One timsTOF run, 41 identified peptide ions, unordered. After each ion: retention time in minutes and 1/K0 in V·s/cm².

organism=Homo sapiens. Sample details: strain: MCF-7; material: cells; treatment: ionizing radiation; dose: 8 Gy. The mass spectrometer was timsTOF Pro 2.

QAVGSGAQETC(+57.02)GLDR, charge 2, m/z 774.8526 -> 1/K0 1.015, RT 9.2 min
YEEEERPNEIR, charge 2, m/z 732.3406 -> 1/K0 0.995, RT 6.8 min
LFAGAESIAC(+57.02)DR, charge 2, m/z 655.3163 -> 1/K0 0.965, RT 29.2 min
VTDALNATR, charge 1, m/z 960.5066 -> 1/K0 1.099, RT 7.4 min
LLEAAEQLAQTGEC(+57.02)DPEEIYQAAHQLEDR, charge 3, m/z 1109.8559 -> 1/K0 1.111, RT 71.8 min
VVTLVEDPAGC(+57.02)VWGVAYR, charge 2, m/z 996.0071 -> 1/K0 1.184, RT 66.5 min
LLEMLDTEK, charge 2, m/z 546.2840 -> 1/K0 0.898, RT 36.5 min
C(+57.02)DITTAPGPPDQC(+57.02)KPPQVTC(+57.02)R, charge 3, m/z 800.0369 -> 1/K0 0.910, RT 22.3 min
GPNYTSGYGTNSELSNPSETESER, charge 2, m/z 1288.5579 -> 1/K0 1.258, RT 24.6 min
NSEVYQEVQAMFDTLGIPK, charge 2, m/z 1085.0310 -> 1/K0 1.228, RT 85.1 min
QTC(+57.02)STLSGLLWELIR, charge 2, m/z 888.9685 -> 1/K0 1.113, RT 85.7 min
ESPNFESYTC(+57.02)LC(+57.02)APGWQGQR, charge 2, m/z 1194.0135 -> 1/K0 1.255, RT 53.6 min
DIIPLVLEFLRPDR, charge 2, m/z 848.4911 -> 1/K0 1.128, RT 87.2 min
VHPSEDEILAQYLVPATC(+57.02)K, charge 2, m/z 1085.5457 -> 1/K0 1.244, RT 55.4 min
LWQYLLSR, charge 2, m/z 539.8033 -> 1/K0 0.893, RT 49.6 min
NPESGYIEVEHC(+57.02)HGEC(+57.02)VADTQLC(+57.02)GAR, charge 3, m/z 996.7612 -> 1/K0 1.080, RT 26.7 min
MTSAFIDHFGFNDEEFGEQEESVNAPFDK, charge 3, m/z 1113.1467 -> 1/K0 1.085, RT 70.7 min
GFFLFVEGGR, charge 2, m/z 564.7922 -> 1/K0 0.892, RT 64.3 min
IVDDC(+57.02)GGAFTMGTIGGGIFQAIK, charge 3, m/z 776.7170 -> 1/K0 1.048, RT 79.3 min
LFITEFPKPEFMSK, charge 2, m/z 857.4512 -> 1/K0 1.142, RT 62.2 min
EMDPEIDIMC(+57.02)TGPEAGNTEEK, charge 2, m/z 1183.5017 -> 1/K0 1.226, RT 49.2 min
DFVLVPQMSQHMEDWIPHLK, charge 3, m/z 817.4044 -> 1/K0 1.049, RT 78.4 min
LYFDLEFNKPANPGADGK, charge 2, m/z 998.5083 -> 1/K0 1.232, RT 50.5 min
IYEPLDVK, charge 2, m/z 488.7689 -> 1/K0 0.860, RT 27.1 min
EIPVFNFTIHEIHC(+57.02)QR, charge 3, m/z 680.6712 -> 1/K0 0.927, RT 51.1 min
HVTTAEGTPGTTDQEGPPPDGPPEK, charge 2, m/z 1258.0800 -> 1/K0 1.231, RT 11.6 min
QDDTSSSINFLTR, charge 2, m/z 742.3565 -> 1/K0 1.001, RT 38.0 min
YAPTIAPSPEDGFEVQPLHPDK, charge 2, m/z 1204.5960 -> 1/K0 1.250, RT 48.9 min
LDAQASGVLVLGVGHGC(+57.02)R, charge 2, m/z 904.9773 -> 1/K0 1.234, RT 38.5 min
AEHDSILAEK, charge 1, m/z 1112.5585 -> 1/K0 1.048, RT 6.4 min
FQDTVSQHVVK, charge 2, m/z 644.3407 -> 1/K0 0.972, RT 9.9 min
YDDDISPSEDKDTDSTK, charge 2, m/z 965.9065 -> 1/K0 1.138, RT 8.5 min
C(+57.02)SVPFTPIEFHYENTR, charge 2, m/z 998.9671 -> 1/K0 1.158, RT 49.4 min
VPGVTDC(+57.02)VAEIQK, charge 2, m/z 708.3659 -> 1/K0 1.014, RT 28.6 min
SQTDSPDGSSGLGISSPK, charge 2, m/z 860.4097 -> 1/K0 1.080, RT 18.6 min
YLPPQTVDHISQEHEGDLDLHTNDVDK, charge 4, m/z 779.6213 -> 1/K0 0.997, RT 32.5 min
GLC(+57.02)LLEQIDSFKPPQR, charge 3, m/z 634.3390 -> 1/K0 0.935, RT 61.5 min
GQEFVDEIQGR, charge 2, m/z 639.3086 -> 1/K0 0.937, RT 26.2 min
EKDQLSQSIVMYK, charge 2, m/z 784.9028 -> 1/K0 1.043, RT 25.6 min
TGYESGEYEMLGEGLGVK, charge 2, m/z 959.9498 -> 1/K0 1.150, RT 51.6 min
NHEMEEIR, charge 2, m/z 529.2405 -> 1/K0 0.881, RT 4.2 min